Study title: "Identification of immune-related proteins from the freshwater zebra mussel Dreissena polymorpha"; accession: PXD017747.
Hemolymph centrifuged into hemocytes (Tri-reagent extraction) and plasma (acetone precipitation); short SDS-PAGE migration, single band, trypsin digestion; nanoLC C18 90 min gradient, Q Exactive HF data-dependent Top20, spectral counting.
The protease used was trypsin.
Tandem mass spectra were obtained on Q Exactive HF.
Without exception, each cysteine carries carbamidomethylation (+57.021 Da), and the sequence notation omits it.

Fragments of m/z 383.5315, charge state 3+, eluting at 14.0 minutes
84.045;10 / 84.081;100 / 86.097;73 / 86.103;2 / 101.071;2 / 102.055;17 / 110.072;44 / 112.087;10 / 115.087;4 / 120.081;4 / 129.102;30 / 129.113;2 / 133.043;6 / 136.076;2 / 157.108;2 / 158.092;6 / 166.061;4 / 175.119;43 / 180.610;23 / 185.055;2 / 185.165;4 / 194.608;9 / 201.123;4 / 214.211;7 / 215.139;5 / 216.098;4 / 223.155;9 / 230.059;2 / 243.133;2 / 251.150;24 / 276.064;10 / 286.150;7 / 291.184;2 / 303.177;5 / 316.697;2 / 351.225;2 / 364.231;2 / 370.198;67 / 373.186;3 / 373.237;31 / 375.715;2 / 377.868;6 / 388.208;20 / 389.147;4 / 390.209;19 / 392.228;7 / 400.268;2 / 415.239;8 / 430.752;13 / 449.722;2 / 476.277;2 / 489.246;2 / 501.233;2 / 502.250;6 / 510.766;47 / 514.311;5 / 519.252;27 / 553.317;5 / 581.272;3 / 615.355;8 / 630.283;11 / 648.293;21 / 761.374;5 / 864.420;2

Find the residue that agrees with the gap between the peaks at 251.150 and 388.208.
The separation is 137.058, consistent with histidine (H) at residue mass 137.059.

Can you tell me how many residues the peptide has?
It contains 9 residues.

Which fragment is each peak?
84.05,E-H2O immonium
86.10,L/I immonium
101.07,Q immonium
102.06,E immonium
110.07,H immonium
112.09,R-NH3 immonium
129.11,R immonium
157.11,y1-H2O
158.09,y1-NH3
175.12,y1
194.61,b3^2+
215.14,internal-LE-CO
216.10,internal-SQ
223.16,a2
243.13,internal-LE
251.15,b2
286.15,y2-NH3
303.18,y2
364.23,internal-IHL
370.20,b3-H2O
373.19,y3-NH3
388.21,b3
390.21,y3
449.72,y7^2+
519.25,y4
630.28,y5-H2O
648.29,y5
761.37,y6

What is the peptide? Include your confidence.
HIHLEESQR (confidence 99%)

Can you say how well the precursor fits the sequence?
The error is -0.7 ppm, given a calculated m/z of 383.5317.

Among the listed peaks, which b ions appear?
b2 and b3.

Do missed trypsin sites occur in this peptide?
Count: 0.

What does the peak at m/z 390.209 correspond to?
m/z 390.209 is labelled y3, which refers to the last 3 residues (SQR), charge 1+.